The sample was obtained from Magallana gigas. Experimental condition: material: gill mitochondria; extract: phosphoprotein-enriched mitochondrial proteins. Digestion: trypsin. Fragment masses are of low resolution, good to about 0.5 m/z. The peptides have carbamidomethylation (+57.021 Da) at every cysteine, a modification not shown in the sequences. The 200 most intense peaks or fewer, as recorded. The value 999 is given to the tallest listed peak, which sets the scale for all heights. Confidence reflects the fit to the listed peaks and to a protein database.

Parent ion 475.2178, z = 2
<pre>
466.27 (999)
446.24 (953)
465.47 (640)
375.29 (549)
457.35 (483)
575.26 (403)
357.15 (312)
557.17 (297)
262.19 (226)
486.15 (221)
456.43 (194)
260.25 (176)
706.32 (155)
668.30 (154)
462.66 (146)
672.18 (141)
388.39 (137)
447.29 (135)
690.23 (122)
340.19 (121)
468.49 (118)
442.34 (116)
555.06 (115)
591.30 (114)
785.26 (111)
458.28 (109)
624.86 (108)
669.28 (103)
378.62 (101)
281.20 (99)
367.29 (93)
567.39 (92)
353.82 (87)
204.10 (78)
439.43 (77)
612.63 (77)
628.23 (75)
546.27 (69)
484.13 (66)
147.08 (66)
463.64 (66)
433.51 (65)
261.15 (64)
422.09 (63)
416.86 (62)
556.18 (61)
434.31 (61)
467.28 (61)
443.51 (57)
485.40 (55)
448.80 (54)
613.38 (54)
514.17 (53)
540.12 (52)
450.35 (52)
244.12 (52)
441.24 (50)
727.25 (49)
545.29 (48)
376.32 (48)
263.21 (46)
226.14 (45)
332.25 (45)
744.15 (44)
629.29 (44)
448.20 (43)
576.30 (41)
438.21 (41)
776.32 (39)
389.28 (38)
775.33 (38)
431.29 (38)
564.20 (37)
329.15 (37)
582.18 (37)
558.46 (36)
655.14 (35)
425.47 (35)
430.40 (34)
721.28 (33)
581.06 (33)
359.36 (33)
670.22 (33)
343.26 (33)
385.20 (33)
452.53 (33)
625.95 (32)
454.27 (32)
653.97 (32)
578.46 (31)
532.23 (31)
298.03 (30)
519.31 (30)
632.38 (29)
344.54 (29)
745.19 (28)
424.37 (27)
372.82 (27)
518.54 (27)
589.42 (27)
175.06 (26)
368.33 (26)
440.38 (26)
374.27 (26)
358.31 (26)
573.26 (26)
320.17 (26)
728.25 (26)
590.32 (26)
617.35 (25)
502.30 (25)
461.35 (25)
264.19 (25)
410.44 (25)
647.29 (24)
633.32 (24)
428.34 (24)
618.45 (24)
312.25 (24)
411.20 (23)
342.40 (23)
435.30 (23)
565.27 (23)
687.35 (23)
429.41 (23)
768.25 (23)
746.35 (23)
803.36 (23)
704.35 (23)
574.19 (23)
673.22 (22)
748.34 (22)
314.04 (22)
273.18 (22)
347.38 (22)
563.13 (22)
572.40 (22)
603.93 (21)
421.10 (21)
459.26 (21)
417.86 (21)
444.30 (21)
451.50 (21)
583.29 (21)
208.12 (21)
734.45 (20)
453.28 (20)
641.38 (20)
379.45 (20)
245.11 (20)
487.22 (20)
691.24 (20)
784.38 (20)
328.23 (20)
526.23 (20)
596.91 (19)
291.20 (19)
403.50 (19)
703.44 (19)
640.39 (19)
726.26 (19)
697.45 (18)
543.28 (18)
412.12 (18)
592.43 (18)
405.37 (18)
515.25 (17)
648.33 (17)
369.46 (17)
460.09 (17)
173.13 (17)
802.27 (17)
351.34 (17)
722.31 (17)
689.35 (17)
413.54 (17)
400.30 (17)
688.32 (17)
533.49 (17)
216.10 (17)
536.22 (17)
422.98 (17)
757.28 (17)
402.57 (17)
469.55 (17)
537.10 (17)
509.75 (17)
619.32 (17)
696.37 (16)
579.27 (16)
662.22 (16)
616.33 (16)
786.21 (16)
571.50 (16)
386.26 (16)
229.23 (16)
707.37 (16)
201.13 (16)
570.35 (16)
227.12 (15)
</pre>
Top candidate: ENMEADIK
How sure: 99%
Runners-up: none close
Modifications: none; Molecular formula: C38H64N10O16S; Calculated mass: 948.4222 Da; Matched intensity: 36%; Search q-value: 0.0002; Residues the ladder does not order: E1-N2, M3-E4
Matched peaks: y1 at 147.08, b2-H2O at 226.14, b2 at 244.12, y2 at 260.25, y6++ at 353.82, b3-H2O at 357.15, y3 at 375.29, y3 iso1 at 376.32, y4 at 446.24, y4 iso1 at 447.29, parent-H2O++ at 466.27, b4-H2O at 486.15, b4-H2O iso1 at 487.22, y5 or b5 at 575.26, b6-H2O at 672.18, b6 at 690.23, b6 iso1 at 691.24, y6 at 706.32, y6 iso1 at 707.37, b7-H2O at 785.26, b7-H2O iso1 at 786.21